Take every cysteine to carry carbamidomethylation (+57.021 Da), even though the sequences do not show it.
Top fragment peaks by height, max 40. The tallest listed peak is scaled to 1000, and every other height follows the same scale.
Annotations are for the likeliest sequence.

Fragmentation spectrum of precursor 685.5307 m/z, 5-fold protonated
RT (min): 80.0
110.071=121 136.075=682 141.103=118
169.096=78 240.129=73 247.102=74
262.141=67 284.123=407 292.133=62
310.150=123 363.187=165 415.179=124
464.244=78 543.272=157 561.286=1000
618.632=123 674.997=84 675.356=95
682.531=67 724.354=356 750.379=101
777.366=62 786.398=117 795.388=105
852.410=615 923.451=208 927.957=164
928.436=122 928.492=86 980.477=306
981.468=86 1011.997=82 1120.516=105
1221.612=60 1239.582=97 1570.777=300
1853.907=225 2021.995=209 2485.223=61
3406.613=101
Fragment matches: 262.141 [y2] | 363.187 [y3] | 464.244 [y4] | 561.286 [y5] | 724.354 [y6] | 795.388 [y7] | 852.410 [y8] | 923.451 [y9] | 980.477 [y10] | 1239.582 [y13] | 310.150 [b3] | 750.379 [b15^2] | 1570.777 [b16] | 1853.907 [b19] | 618.632 [b19^3] | 2021.995 [b21] | 543.272 [y5-18] | 777.366 [y7-18] | 1120.516 [y12-18] | 141.103 [int PA-28] | 169.096 [int PA] | 284.123 [int PAD] | 110.071 [H immonium] | 136.075 [Y immonium]
Best candidate: TAHTGPHGHHRPAAAAPADPAYTGTGAGAYPTTDK (fairly confident)
PTMs: none
Explained intensity: 80%
Bonds covered: 15 of 34
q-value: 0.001
Neutral mass: 3422.617 Da
Specificity: one end was not made by the enzyme
Residues whose order the peaks leave open: T1-H3, T4-A15, P17-D19, P20-A21, T23-T25, D34-K35

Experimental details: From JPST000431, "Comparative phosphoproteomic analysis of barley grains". The sample: organism: Hordeum vulgare; material: seed embryo; extract: phosphopeptide enrichment (HAMMOC). Cleaved with trypsin. The data come from TripleTOF 5600.